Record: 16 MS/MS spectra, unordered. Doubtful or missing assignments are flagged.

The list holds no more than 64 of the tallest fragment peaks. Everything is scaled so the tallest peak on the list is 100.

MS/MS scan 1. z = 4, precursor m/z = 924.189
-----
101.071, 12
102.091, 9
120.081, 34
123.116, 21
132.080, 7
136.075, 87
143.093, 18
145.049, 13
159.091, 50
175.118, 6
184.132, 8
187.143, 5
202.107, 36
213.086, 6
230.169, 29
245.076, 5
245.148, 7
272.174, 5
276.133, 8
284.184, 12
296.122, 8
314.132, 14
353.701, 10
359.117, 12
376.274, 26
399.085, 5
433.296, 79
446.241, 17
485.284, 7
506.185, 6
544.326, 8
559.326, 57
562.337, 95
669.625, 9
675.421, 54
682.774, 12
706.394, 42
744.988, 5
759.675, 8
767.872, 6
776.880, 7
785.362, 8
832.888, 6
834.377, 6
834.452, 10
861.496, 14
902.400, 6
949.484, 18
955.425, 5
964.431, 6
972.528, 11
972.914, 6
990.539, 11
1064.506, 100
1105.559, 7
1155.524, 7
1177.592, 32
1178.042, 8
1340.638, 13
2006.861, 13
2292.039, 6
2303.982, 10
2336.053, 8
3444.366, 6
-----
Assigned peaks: y1 +K[+229.1629] (376.274); y2 +G (433.296); y3 +E (562.337); y4 +L (675.421); y5 +W (861.496); y6 +E (990.539); y7 +D (1105.559); y15^2 (964.431); b2 +[+229.1629]-SE (446.241); b3 +L (559.326); b4 +F (706.394); b5 +Q (834.452); b6 +D (949.484); b7 +D (1064.506); b8 +L (1177.592); b9 +Y (1340.638); b15 (2006.861); b18 +EPA (2303.982); y3-H2O (544.326); y6-H2O (972.528); y15-H2O^2 (955.425); y19-H2O (2336.053); internal-PD (213.086); internal-DE (245.076); internal-FQ (276.133); internal-PDT-H2O (296.122); internal-PDT (314.132); internal-QDD (359.117); internal-FQDD (506.185); immonium Q (101.071); immonium F (120.081); immonium Y (136.075); immonium W (159.091); whole tag (230.169)
Candidates: {"[+229.1629]-SELFQDDLYPDTLSDEPALTADEWLEGK[+229.1629] plus a calcium ion in place of two protons (+37.947 Da), site not determined": "90%"}

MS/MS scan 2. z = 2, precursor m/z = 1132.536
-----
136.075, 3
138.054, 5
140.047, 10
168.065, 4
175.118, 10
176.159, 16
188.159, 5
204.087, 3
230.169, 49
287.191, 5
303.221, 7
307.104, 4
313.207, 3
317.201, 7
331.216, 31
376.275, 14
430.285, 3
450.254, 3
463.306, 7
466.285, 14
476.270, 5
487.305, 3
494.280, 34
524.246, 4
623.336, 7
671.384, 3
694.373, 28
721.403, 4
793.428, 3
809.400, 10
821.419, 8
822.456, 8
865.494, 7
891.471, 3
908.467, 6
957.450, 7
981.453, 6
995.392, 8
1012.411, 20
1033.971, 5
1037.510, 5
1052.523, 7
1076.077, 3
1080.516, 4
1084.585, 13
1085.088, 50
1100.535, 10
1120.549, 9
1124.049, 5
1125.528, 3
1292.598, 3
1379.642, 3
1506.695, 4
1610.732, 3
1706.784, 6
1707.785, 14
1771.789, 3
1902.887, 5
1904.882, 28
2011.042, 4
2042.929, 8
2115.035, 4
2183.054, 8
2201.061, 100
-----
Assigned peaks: y1 +K[+229.1629] (376.275); y2 +S (463.306); y3 +C[+57.0215] (623.336); y4 +A (694.373); y5 +D (809.400); y6 +V (908.467); y7 +Q[+0.9840] (1037.510); b1 +[+229.1629]-T (331.216); b2 +Y (494.280); b5 +PTE (821.419); b6 +C[+57.0215] (981.453); b7 +V (1080.516); y8-CH4SO (1120.549); y10-CH4SO (1379.642); y13-CH4SO (1706.784); b2-H2O (476.270); b9-CH4SO (1292.598); b11-CH4SO (1506.695); a1 (303.221); a2 (466.285); a5 (793.428); a7 (1052.523); p-CH4SO^2 (1100.535); immonium Y (136.075); whole tag (230.169)
Candidates: {"[+229.1629]-TYPTEC[+57.0215]VM[+15.9949]Q[+0.9840]VDAC[+57.0215]SK[+229.1629]": "99%"}

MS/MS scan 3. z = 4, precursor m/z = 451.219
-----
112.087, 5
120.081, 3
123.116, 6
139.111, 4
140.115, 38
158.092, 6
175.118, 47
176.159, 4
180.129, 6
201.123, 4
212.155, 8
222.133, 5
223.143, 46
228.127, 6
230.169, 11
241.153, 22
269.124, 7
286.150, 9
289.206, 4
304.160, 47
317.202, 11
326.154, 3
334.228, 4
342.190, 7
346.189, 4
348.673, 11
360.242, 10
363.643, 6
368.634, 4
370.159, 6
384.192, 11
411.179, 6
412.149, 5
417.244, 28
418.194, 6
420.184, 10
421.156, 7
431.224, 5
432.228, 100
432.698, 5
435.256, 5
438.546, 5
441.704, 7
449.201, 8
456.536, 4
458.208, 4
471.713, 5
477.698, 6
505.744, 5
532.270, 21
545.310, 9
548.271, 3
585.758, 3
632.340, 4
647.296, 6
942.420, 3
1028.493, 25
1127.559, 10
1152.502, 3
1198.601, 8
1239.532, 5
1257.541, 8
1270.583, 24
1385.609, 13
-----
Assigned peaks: y1 +R (175.118); y2 +E (304.160); y3 +I (417.244); y4 +D (532.270); y7^2 +IVD[+37.9469] (449.201); y8^2 +I (505.744); y9^2 +C[+57.0215] (585.758); y10 +S (1257.541); b1 +[+229.1629]-S (317.202); b2 +D (432.228); b3 +L (545.310); b4 +S (632.340); b9 (1270.583); b10 +D (1385.609); y1-NH3 (158.092); y2-H2O (286.150); y9-H2O (1152.502); y10-H2O (1239.532); a1 (289.206); internal-LS (201.123); immonium R-NH3 (112.087); whole tag (230.169)
Candidates: {"[+229.1629]-SDLSC[+57.0215]IIVDDIER with a calcium ion in place of two protons (+37.947 Da) (unlocalised)": "90%"}

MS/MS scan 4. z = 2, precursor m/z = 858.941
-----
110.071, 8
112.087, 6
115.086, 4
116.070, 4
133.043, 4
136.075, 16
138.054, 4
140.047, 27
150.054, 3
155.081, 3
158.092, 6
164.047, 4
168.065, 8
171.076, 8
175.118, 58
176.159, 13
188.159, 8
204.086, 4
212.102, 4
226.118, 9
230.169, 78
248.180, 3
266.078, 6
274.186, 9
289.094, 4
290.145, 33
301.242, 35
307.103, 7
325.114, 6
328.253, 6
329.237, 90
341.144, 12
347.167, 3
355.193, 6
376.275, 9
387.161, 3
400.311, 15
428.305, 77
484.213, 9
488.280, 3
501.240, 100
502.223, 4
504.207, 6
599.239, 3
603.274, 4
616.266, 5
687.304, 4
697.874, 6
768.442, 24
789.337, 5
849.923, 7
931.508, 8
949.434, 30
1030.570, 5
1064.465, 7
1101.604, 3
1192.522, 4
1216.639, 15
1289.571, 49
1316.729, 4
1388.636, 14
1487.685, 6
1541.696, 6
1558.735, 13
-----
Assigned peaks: y1 +R (175.118); y2 +D (290.145); y4 +PN (501.240); y5 +N[+0.9840] (616.266); y6 +A (687.304); y8 +YV (949.434); y9 +D (1064.465); y10 +Q (1192.522); y11 +P (1289.571); y12 +V (1388.636); b1 +[+229.1629]-V (329.237); b2 +V (428.305); b5 +PQD (768.442); b6 +Y (931.508); b7 +V (1030.570); b8 +A (1101.604); b9 +N[+0.9840] (1216.639); y1-NH3 (158.092); y3-NH3 (387.161); y4-NH3 (484.213); y5-NH3 (599.239); a1 (301.242); a2 (400.311); internal-PN (212.102); internal-PQ (226.118); internal-PQD (341.144); internal-PQDY (504.207); internal-PQDYV (603.274); immonium R-NH3 (112.087); immonium Y (136.075); whole tag (230.169)
Candidates: {"[+229.1629]-VVPQDYVAN[+0.9840]PNDR": "99%"}

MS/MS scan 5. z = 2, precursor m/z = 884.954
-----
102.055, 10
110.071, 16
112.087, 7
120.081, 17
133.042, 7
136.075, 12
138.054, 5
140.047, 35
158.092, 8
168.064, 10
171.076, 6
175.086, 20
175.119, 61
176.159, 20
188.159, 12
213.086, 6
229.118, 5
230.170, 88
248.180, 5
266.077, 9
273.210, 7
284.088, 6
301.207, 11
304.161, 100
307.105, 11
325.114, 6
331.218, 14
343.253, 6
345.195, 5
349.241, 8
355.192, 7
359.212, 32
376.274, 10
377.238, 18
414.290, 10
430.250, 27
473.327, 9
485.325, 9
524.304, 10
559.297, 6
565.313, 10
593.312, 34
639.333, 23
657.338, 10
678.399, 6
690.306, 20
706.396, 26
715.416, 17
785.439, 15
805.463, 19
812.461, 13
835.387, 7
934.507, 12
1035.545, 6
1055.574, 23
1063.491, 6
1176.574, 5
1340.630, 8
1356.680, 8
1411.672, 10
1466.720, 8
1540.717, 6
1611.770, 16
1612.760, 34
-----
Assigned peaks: y1 +R (175.119); y2 +E (304.161); y6 (835.387); b1 +[+229.1629]-E (359.212); b2 +A (430.250); b3 +Y (593.312); b4 +I (706.396); b5 +V (805.463); b6 +E (934.507); b7 +T (1035.545); y1-NH3 (158.092); a1 (331.218); a3 (565.313); a4 (678.399); immonium E (102.055); immonium R-NH3 (112.087); immonium Y (136.075); whole tag (230.170)
Candidates: {"[+229.1629]-EAYIVETW[+15.9949]IDER": "70%"}

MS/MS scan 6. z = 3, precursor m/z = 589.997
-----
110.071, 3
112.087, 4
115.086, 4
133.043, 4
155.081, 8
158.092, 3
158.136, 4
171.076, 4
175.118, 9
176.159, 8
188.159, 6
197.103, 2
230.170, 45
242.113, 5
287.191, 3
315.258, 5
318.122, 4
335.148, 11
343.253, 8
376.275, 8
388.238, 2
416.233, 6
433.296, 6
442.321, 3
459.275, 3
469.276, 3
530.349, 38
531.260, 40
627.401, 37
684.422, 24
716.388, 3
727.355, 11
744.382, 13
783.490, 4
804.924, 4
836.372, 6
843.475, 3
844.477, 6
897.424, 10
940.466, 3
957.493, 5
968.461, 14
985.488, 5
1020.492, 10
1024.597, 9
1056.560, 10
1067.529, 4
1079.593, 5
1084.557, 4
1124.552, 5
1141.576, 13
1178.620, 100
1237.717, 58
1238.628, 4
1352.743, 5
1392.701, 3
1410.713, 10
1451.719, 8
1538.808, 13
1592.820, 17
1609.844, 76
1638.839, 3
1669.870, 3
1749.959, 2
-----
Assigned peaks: y1 +K[+229.1629] (376.275); y2 +G (433.296); y3 +P (530.349); y4 +P (627.401); y5 +G (684.422); y6 +V (783.490); y9 +P[+15.9949]GA (1024.597); y11 +GR (1237.717); y12 +D (1352.743); b1 +[+229.1629]-G (287.191); b2 +E (416.233); b3 +D (531.260); b5 +GR (744.382); b8 +P[+15.9949]GA (985.488); b9 +V (1084.557); b10 +G (1141.576); b11 +P (1238.628); b13 +PG (1392.701); b5-NH3 (727.355); b7-NH3 (897.424); b8-NH3 (968.461); b9-NH3 (1067.529); b10-NH3 (1124.552); a2 (388.238); a5 (716.388); a8 (957.493); a9 (1056.560); internal-GP (155.081); internal-P[+15.9949]G (171.076); internal-P[+15.9949]GA (242.113); immonium R-NH3 (112.087); whole tag (230.170)
Candidates: {"[+229.1629]-GEDGRP[+15.9949]GAVGPPGK[+229.1629]": "75%"}

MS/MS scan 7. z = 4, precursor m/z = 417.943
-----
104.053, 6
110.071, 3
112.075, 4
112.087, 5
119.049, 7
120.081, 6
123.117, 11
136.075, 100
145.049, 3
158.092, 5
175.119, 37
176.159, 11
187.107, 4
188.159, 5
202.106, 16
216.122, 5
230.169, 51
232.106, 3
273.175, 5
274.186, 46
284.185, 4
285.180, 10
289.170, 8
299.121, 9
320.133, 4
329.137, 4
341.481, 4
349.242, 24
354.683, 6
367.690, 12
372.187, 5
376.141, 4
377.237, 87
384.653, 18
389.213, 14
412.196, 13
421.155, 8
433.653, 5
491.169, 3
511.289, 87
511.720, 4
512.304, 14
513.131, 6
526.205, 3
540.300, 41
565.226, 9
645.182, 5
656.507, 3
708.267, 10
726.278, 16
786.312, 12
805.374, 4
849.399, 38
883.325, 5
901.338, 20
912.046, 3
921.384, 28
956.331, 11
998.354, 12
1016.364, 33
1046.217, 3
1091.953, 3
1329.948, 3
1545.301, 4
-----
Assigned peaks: y1 +R (175.119); y2 +V (274.186); y3 +D (389.213); y6 +E[+37.9469]MV (786.312); y7 +D (901.338); y8 +D (1016.364); y9^2 +L (565.226); b1 +[+229.1629]-F (377.237); b2 +Y (540.300); y1-NH3 (158.092); y3-NH3 (372.187); y6-H2O^2 (384.653); y7-H2O (883.325); y8-H2O (998.354); a1 (349.242); a2 (512.304); internal-DE[+37.9469]MV (513.131); immonium M (104.053); immonium R-NH3 (112.087); immonium F (120.081); immonium Y (136.075); whole tag (230.169)
Candidates: {"[+229.1629]-FYLDDEMVDVR + a calcium ion in place of two protons (+37.947 Da) (site open)": "90%"}

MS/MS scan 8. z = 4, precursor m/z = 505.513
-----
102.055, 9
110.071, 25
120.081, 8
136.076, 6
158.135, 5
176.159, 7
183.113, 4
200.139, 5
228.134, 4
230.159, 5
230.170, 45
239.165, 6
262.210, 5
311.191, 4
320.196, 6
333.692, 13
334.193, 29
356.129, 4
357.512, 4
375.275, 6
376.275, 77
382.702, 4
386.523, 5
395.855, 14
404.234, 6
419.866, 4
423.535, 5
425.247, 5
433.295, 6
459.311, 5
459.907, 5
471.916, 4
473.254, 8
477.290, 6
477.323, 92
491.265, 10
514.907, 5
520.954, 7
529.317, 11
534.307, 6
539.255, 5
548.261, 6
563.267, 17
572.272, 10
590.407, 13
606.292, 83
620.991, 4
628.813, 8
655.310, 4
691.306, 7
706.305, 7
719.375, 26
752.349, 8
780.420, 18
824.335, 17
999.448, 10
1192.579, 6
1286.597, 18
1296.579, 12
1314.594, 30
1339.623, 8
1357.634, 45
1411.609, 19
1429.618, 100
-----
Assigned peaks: y1 +K[+229.1629] (376.275); y2 +T (477.323); y2^2 (239.165); y3 +L (590.407); b2 +[+229.1629]-SS (404.234); b3 +S (491.265); b4 +D (606.292); b5 +L (719.375); b10 (1314.594); b11 +D (1429.618); y2-H2O (459.311); y2-H2O^2 (230.159); b3-H2O (473.254); b10-H2O (1296.579); b11-H2O (1411.609); a10 (1286.597); immonium E (102.055); whole tag (230.170)
Candidates: {"[+229.1629]-SSSDLIEVSEDLTK[+229.1629] + a potassium ion in place of a proton (+37.956 Da) (site open)": "90%"}

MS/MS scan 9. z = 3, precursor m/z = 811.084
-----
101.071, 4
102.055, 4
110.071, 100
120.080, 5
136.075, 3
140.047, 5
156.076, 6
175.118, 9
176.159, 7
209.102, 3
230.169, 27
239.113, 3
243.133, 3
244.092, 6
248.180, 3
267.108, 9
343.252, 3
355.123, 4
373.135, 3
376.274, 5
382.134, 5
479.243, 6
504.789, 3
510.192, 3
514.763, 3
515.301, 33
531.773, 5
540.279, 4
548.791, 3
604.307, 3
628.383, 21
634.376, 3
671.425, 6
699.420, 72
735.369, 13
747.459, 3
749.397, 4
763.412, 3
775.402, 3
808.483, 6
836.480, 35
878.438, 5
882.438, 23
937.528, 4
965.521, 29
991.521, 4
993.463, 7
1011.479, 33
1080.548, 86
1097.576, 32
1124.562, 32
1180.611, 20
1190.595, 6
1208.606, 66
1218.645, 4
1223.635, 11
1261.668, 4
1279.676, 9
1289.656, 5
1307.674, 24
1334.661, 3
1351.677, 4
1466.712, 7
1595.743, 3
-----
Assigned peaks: y4 (735.369); y5 +F (882.438); y6 +E (1011.479); y7 +I (1124.562); y8 +V (1223.635); y9 +Q (1351.677); y10 +D (1466.712); y11 +E (1595.743); b1 +[+229.1629]-I (343.252); b3 +GD (515.301); b4 +L (628.383); b5 +A (699.420); b6 +H (836.480); b7 +E (965.521); b8 +D (1080.548); b9 +Q (1208.606); b10 +V (1307.674); b12^2 +IE (775.402); y6-H2O (993.463); y9-NH3 (1334.661); b8-H2O^2 (531.773); b9-H2O (1190.595); b10-H2O (1289.656); a5 (671.425); a6 (808.483); a7 (937.528); a9 (1180.611); a10 (1279.676); internal-AH (209.102); internal-HE-CO (239.113); internal-IE (243.133); internal-DQ (244.092); internal-HE (267.108); internal-EDQ-H2O (355.123); internal-EDQ (373.135); internal-HED (382.134); internal-HEDQ (510.192); internal-EFK[+229.1629] (634.376); internal-IEFK[+229.1629] (747.459); internal-FK[+229.1629]ED (749.397); internal-EFK[+229.1629]E (763.412); immonium Q (101.071); immonium E (102.055); immonium H (110.071); immonium F (120.080); whole tag (230.169)
Candidates: {"[+229.1629]-IGDLAHEDQVIEFK[+229.1629]EDD": "99%"}

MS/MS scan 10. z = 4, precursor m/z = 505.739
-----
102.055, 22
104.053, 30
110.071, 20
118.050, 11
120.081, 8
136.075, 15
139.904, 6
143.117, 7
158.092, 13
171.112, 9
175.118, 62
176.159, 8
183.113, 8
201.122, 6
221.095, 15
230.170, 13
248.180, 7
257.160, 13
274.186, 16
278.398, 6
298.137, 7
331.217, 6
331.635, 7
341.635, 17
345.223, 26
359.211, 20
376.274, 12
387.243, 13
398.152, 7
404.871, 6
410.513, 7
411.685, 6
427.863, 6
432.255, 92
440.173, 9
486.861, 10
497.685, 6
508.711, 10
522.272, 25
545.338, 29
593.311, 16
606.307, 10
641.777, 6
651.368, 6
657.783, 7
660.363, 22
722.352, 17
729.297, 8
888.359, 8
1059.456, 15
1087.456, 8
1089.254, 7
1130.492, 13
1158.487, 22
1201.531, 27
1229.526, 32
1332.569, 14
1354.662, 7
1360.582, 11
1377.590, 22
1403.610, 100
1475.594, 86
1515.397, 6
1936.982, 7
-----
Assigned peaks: y1 +R (175.118); y2 +V (274.186); y3 +A (345.223); y4 +S (432.255); y5 +L (545.338); y6 +D (660.363); b1 +[+229.1629]-E (359.211); b2 +Y (522.272); b3 +A (593.311); b5 +E[+37.9469]Q (888.359); b7 +QA (1087.456); b8 +A (1158.487); b9 +A (1229.526); b11 +MD (1475.594); y1-NH3 (158.092); y2-NH3 (257.160); a1 (331.217); a7 (1059.456); a8 (1130.492); a9 (1201.531); internal-AV-CO (143.117); internal-AV (171.112); internal-LS-H2O (183.113); internal-LS (201.122); immonium E (102.055); immonium M (104.053); immonium Y (136.075); whole tag (230.170)
Candidates: {"[+229.1629]-EYAEQQAAAMDLSAVR with a calcium ion in place of two protons (+37.947 Da) (unlocalised)": "90%"}

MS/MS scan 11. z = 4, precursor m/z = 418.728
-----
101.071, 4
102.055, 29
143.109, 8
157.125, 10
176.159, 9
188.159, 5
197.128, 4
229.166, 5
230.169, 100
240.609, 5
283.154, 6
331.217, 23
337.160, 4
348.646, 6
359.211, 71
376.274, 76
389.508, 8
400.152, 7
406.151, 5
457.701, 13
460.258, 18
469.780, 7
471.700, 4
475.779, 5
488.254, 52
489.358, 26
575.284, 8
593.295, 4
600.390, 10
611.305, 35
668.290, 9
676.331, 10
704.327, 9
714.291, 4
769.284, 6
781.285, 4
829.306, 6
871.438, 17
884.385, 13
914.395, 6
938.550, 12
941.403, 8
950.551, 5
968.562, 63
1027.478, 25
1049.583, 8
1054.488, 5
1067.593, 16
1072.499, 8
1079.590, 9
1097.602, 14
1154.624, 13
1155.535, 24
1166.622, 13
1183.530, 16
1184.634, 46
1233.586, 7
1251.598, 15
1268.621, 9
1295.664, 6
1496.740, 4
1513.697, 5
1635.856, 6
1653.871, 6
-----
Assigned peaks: -
Candidates: not identified

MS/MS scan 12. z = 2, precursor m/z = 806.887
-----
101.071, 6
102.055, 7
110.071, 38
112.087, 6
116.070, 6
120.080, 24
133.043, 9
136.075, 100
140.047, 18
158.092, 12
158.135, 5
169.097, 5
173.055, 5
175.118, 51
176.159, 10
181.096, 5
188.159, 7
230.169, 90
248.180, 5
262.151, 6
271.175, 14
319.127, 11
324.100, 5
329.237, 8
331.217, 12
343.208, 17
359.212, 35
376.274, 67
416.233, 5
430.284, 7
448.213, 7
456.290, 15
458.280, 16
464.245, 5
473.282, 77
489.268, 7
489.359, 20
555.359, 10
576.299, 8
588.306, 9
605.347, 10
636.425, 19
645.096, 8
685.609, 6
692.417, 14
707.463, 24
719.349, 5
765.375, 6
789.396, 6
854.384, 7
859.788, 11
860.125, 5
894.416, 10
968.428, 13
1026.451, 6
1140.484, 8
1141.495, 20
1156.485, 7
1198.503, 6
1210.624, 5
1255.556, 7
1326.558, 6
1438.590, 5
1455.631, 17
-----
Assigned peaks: y1 +R (175.118); y4 +GQL (473.282); y5 +N[+0.9840] (588.306); y6 +M (719.349); b1 +[+229.1629]-E (359.212); b2 +V (458.280); b3 +F (605.347); b4 +C[+57.0215] (765.375); b5 +E (894.416); b7 +MN[+0.9840] (1140.484); y1-NH3 (158.092); y2-NH3 (271.175); a1 (331.217); a2 (430.284); immonium Q (101.071); immonium E (102.055); immonium R-NH3 (112.087); immonium F (120.080); immonium C(cam) (133.043); whole tag (230.169)
Candidates: {"[+229.1629]-EVFC[+57.0215]EMN[+0.9840]GQLR": "99%"}

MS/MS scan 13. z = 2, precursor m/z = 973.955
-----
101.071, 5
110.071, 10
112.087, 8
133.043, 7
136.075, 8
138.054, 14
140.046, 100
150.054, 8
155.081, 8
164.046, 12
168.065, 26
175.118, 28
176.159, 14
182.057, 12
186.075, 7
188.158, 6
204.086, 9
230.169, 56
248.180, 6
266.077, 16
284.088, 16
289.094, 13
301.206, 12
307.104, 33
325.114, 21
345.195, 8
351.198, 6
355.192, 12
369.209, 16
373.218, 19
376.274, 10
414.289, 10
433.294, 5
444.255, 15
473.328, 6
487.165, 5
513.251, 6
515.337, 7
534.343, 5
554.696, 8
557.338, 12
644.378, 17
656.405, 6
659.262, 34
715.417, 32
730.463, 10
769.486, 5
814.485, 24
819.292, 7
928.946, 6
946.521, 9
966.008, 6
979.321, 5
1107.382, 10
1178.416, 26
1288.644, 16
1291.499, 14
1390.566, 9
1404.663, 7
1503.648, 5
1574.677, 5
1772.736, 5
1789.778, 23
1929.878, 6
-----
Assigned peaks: y1 +R (175.118); y3 +PT (373.218); y4 +A (444.255); y5 +L (557.338); y6 +V (656.405); y7 +L (769.486); y11 (1288.644); b4 (659.262); b5 +C[+57.0215] (819.292); b6 +C[+57.0215] (979.321); b7 +Q (1107.382); b8 +A (1178.416); b9 +L (1291.499); b10 +V (1390.566); b11 +L (1503.648); b12 +A (1574.677); immonium Q (101.071); immonium R-NH3 (112.087); immonium C(cam) (133.043); whole tag (230.169)
Candidates: {"[+229.1629]-N[-17.0265]GC[+57.0215]DC[+57.0215]C[+57.0215]QALVLAPTR": "70%"}

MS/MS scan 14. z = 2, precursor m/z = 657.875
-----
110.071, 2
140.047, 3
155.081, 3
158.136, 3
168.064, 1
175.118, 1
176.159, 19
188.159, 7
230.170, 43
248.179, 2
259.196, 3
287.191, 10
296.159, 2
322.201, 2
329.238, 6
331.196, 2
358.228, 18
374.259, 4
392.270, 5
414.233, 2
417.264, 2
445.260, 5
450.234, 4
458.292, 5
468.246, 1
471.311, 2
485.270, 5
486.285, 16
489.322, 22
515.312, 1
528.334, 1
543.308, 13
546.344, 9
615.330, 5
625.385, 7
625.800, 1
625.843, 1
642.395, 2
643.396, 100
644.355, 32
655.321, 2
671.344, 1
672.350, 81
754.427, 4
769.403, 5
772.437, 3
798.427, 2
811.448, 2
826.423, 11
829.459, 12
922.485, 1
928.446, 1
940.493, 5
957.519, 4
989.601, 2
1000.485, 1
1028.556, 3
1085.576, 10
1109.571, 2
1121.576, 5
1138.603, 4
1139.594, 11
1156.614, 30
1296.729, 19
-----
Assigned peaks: y2 +P[+15.9949]K[+229.1629] (489.322); y3 +G (546.344); y4 +P (643.396); y4^2 (322.201); y5 +E (772.437); y6 +G (829.459); y7 +Q (957.519); y8 +A (1028.556); b1 +[+229.1629]-G (287.191); b2 +A (358.228); b3 +Q (486.285); b4 +G (543.308); b5 +E (672.350); b6 +P (769.403); b7 +G (826.423); y2-H2O (471.311); y3-H2O (528.334); y4-H2O (625.385); y5-H2O (754.427); y6-H2O (811.448); y7-NH3 (940.493); b5-NH3 (655.321); a1 (259.196); a3 (458.292); a4 (515.312); a5 (644.355); a7 (798.427); internal-PG (155.081); whole tag (230.170)
Candidates: {"[+229.1629]-GAQGEPGP[+15.9949]K[+229.1629]": "90%"}

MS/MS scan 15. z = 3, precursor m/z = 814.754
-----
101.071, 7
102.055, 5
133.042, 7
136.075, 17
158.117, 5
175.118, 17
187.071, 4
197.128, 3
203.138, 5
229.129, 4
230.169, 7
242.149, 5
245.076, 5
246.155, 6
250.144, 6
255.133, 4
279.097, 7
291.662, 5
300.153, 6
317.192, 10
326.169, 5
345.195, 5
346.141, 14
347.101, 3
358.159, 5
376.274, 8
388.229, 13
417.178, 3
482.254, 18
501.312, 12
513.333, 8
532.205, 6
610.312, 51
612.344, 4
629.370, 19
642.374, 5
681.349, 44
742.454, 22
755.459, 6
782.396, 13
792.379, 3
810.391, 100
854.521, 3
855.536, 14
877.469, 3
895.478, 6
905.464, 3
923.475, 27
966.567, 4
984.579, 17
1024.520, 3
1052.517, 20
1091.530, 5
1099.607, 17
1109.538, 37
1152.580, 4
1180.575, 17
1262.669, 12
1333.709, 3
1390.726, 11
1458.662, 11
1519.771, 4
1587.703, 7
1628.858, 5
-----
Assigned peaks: y1 +R (175.118); y2 +A (246.155); y3 +A (317.192); y4 +A (388.229); y5 +L (501.312); y6 +Q (629.370); y7 +L (742.454); y8 +L (855.536); y9 +E (984.579); y10 +N[+0.9840] (1099.607); y11 +Y (1262.669); y12 +A (1333.709); y13 +G (1390.726); y14 +E (1519.771); b1 +[+229.1629]-D (345.195); b2 +H (482.254); b3 +Q (610.312); b4 +A (681.349); b5 +E (810.391); b6 +L (923.475); b7 +E (1052.517); b8 +G (1109.538); b9 +A (1180.575); b11 +YN[+0.9840] (1458.662); b12 +E (1587.703); y2-NH3 (229.129); y6-NH3 (612.344); y9-H2O (966.567); b5-H2O (792.379); b6-H2O (905.464); b8-H2O (1091.530); a5 (782.396); a6 (895.478); a7 (1024.520); a9 (1152.580); internal-EG (187.071); internal-LQ (242.149); internal-N[+0.9840]E (245.076); internal-YN[+0.9840] (279.097); internal-LEG (300.153); internal-N[+0.9840]EL (358.159); immonium Q (101.071); immonium E (102.055); immonium Y (136.075); whole tag (230.169)
Candidates: {"[+229.1629]-DHQAELEGAYN[+0.9840]ELLQLAAAR": "99%"}

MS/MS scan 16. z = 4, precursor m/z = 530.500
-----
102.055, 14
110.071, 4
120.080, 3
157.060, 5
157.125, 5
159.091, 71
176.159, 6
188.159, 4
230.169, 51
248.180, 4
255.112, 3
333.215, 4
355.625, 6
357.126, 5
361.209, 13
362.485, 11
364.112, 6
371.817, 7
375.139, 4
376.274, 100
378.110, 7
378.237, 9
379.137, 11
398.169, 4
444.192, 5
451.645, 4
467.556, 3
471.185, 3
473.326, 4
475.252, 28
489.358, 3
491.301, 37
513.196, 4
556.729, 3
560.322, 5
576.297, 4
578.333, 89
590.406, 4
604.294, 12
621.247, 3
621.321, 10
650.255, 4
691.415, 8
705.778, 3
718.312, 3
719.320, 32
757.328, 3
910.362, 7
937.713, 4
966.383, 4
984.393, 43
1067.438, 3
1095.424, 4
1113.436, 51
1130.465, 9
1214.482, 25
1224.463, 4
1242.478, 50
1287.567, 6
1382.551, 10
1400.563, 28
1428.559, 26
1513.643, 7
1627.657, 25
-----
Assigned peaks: -
Candidates: no confident match

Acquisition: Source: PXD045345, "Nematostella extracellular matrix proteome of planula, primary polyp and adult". The biological source of the sample is Nematostella vectensis. For digestion, trypsin was used. Instrument: Q Exactive.